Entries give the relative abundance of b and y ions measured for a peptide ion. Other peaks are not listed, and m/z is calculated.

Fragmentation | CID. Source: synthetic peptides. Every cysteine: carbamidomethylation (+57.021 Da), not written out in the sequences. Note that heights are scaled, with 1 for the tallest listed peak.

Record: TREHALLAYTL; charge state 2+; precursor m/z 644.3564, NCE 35
233.150,0.15 y2
298.151,0.02 b5^2
354.693,0.06 b6^2
387.199,0.02 b3
396.213,0.13 y3
411.235,0.19 b7^2
446.754,0.79 b8^2
467.250,0.04 y4
515.782,0.01 y9^2
524.258,0.08 b4
528.285,1.00 b9^2
578.809,0.73 b10^2
580.334,0.09 y5
595.295,0.12 b5
693.418,0.03 y6
708.379,0.21 b6
764.455,0.02 y7
821.463,0.40 b7
892.500,0.40 b8
901.514,0.01 y8
1030.557,0.02 y9
1055.563,0.23 b9
1156.611,0.01 b10

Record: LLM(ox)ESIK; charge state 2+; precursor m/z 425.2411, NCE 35
147.113,0.06 y1
227.175,0.22 b2
260.197,0.01 y2
312.157,0.03 y5^2
347.229,0.05 y3
368.699,0.11 y6^2
374.211,0.04 b3
476.271,0.12 y4
503.253,0.02 b4
590.285,0.02 b5
623.307,1.00 y5
703.370,0.11 b6
736.391,0.16 y6

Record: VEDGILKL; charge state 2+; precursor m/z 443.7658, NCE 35
132.102,0.05 y1
229.118,0.41 b2
260.197,0.15 y2
272.197,0.02 y5^2
344.145,0.10 b3
373.281,0.15 y3
378.219,0.14 b7^2
394.232,0.02 y7^2
401.167,0.02 b4
486.365,0.04 y4
514.251,0.10 b5
543.386,0.13 y5
627.335,0.23 b6
658.413,1.00 y6
755.430,0.25 b7
787.456,0.12 y7